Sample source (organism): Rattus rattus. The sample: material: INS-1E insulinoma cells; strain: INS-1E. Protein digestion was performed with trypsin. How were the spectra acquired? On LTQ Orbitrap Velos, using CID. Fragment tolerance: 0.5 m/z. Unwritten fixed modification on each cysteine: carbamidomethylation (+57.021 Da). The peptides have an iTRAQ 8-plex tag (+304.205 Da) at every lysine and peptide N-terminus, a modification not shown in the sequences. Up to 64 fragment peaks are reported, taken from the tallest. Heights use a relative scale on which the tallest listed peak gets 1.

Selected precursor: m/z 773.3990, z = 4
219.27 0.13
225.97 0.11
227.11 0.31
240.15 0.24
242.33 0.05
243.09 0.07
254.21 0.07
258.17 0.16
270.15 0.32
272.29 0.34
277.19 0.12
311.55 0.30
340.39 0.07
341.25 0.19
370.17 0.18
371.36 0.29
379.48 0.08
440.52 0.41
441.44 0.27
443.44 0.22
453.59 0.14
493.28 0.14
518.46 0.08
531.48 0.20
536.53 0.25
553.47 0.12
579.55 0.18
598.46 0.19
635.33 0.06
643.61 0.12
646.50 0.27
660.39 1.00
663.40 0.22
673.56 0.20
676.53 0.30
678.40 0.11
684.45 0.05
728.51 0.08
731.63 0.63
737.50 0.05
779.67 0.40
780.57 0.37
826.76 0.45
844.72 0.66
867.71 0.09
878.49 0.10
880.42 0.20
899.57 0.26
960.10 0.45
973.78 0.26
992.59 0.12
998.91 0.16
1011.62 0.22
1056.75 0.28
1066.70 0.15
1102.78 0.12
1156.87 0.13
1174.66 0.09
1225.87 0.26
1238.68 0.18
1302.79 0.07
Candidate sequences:
  LIEAIEQAELDSECYSRPELPAPR, probability 99%
Mods: only the fixed ones | Theoretical neutral mass: 3089.5646 Da | Error: +0.7 ppm | Bond coverage: 10 of 23 | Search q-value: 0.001 | Stretches of unproven order: L1-I2, E3-A4, Q7-A8, E9-E13, C14-R17, P18-E19, P21-A22, P23-R24
Peak identities:
254.21 → y2-H2O
272.29 → y2
440.52 → y4
531.48 → b2
536.53 → y5-NH3
553.47 → y5
673.56 → y11^2
731.63 → b4
779.67 → y7
826.76 → b5-H2O
844.72 → b5
960.10 → y16^2
973.78 → b6
1156.87 → b17^2